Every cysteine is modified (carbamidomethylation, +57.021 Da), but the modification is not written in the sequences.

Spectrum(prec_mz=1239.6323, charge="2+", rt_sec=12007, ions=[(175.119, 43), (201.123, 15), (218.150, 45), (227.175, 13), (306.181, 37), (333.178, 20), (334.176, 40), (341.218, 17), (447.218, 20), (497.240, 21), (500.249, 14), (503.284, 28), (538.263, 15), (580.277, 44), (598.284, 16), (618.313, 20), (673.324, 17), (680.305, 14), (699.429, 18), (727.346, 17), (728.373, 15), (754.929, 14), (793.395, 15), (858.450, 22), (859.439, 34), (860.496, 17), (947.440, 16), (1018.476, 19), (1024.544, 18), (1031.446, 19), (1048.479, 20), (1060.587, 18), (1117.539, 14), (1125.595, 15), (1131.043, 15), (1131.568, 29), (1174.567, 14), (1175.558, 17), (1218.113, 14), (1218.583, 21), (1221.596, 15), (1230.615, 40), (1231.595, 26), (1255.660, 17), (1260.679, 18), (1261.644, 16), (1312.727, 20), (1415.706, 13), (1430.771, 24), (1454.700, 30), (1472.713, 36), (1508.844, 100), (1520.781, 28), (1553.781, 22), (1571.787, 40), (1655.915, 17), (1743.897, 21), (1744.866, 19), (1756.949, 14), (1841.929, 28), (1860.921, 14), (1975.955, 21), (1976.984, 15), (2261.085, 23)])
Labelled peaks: 201.123 = y2-17, 218.150 = y2, 333.178 = y3, 503.284 = y5, 618.313 = y6, 860.496 = b8, 1031.446 = y10-17, 1048.479 = y10, 1060.587 = b10, 1131.043 = b22^2, 1218.583 = y12, 1230.615 = precursor-18^2, 1260.679 = b12, 1430.771 = b14, 1860.921 = b18, 1975.955 = b19, 2261.085 = b22
Peptide call: RSFALTALAEAEGISVEDDAVDAK
Probability correct: 0.90
Mods: none | Mass error: +8.7 ppm | Intensity explained: 26% | Cleavages seen: 8 of 23 | Observed mass: 2477.250 Da | Order not fixed by the main ion series: R1-L8, A9-E10, A11-E12, G13-I14, S15-D18, A20-V21, A23-K24

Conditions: Proteins extracted in 2% SDC with sonication, reduced, alkylated and digested twice with trypsin, desalted on C18 tips; label-free reverse-phase nanoLC (180 min gradient) on a Q Exactive Plus, positive mode, top-10 HCD. Experimental condition: organism: Synechococcus; treatment: cyanophage infection. Peptides were produced with trypsin as the protease. Fragmentation was carried out by HCD.